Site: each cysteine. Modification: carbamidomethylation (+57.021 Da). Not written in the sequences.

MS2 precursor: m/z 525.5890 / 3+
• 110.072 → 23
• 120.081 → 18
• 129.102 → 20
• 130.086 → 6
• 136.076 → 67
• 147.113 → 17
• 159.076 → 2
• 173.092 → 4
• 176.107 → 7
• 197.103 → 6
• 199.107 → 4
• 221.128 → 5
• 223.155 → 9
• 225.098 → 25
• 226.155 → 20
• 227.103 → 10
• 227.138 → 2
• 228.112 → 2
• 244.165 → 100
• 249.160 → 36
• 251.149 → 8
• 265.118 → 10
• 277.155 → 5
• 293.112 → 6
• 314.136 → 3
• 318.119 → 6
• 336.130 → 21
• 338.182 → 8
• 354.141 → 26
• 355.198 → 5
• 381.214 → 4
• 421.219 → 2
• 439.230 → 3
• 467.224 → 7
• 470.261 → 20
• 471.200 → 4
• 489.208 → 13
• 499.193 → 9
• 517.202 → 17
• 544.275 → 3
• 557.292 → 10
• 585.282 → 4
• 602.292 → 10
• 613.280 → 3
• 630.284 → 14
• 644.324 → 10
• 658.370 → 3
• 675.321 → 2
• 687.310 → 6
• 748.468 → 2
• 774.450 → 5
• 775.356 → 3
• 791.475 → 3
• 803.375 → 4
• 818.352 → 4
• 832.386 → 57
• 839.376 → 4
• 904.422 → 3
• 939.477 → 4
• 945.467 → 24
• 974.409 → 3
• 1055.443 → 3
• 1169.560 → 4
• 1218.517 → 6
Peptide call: IYESHIGMSSPEPK
Certainty: 99%
Molecular formula: C69H107N17O23S
Precursor mass error: +0.3 ppm
Share of listed intensity explained: 81%
Bonds covered: 9 of 13
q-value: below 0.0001
Precursor neutral mass: 1573.745 Da
Residues whose order the peaks leave open: I1-Y2, S4-H5, G7-M8, P11-E12
Ion assignments: {"y2": 244.165, "imm Y": 136.076, "y8": 832.386, "a2": 249.160, "int ESH": 354.141, "int SH": 225.098, "y9": 945.467, "imm H": 110.072, "int ESH-H2O": 336.130, "y4": 470.261, "y1-H2O": 129.102, "y2-H2O": 226.155, "int YESH": 517.202, "y1": 147.113, "b5": 630.284, "int YE-CO": 265.118, "a5": 602.292, "int PE": 227.103, "y5": 557.292, "y6": 644.324, "int HI-CO": 223.155, "int SHI": 338.182, "int HI": 251.149, "int ESHI": 467.224, "y1-NH3": 130.086, "int SH-CO": 197.103, "int YE": 293.112, "y3-H2O": 355.198, "b2": 277.155, "int PE-CO": 199.107, "y11": 1169.560, "y11 2+": 585.282, "int SPE": 314.136, "y2-NH3": 227.138}

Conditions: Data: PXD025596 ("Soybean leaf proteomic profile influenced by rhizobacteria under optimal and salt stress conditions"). In terms of species, the sample is from Glycine max. The sample: material: leaf; setting: growth chamber, vermiculite; time: 28 days after planting. Protease used: trypsin. The instrument was Q Exactive HF.